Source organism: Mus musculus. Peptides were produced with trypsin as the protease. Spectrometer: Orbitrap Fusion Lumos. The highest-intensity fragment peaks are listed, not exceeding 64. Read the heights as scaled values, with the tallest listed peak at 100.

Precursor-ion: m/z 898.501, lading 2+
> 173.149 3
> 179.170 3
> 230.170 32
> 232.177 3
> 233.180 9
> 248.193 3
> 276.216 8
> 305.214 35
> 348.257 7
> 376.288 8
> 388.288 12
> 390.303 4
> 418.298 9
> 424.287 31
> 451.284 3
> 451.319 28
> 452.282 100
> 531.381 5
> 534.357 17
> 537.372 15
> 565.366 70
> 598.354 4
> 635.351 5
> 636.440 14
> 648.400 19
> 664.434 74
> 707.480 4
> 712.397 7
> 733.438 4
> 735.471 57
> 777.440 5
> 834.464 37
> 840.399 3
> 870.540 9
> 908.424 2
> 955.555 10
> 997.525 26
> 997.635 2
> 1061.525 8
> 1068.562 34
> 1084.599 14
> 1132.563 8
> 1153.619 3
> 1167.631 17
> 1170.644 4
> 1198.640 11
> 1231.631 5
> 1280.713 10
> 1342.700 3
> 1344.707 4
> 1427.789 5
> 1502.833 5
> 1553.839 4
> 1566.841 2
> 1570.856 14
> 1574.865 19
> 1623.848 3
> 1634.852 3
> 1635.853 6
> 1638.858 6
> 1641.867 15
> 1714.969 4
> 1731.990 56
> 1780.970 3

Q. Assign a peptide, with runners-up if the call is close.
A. [TMTpro]-FIVAYGENM[Oxidation]K[TMTpro]
Est. probability: 99%

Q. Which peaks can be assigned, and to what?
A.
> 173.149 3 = n/a
> 179.170 3 = n/a
> 230.170 32 = n/a
> 232.177 3 = n/a
> 233.180 9 = n/a
> 248.193 3 = n/a
> 276.216 8 = n/a
> 305.214 35 = intact tag
> 348.257 7 = n/a
> 376.288 8 = n/a
> 388.288 12 = n/a
> 390.303 4 = n/a
> 418.298 9 = n/a
> 424.287 31 = a1
> 451.284 3 = n/a
> 451.319 28 = y1
> 452.282 100 = b1
> 531.381 5 = n/a
> 534.357 17 = y2-CH4SO
> 537.372 15 = a2
> 565.366 70 = b2
> 598.354 4 = y2
> 635.351 5 = n/a
> 636.440 14 = a3
> 648.400 19 = y3-CH4SO
> 664.434 74 = b3
> 707.480 4 = a4
> 712.397 7 = y3
> 733.438 4 = n/a
> 735.471 57 = b4
> 777.440 5 = y4-CH4SO
> 834.464 37 = y5-CH4SO
> 840.399 3 = n/a
> 870.540 9 = n/a
> 908.424 2 = n/a
> 955.555 10 = b6
> 997.525 26 = y6-CH4SO
> 997.635 2 = n/a
> 1061.525 8 = y6
> 1068.562 34 = y7-CH4SO
> 1084.599 14 = b7
> 1132.563 8 = y7
> 1153.619 3 = n/a
> 1167.631 17 = y8-CH4SO
> 1170.644 4 = a8
> 1198.640 11 = b8
> 1231.631 5 = y8
> 1280.713 10 = y9-CH4SO
> 1342.700 3 = n/a
> 1344.707 4 = y9
> 1427.789 5 = n/a
> 1502.833 5 = n/a
> 1553.839 4 = n/a
> 1566.841 2 = n/a
> 1570.856 14 = n/a
> 1574.865 19 = n/a
> 1623.848 3 = n/a
> 1634.852 3 = n/a
> 1635.853 6 = n/a
> 1638.858 6 = n/a
> 1641.867 15 = n/a
> 1714.969 4 = n/a
> 1731.990 56 = n/a
> 1780.970 3 = n/a

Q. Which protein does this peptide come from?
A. Thiol S-methyltransferase TMT1B (Tmt1b, Q9DD20), residues 122 to 131.

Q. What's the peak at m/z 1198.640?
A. m/z 1198.640 = b8; the first 8 residues (FIVAYGEN), charge 1+.

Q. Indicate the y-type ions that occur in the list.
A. y1, y2, y3, y6, y7, y8 and y9.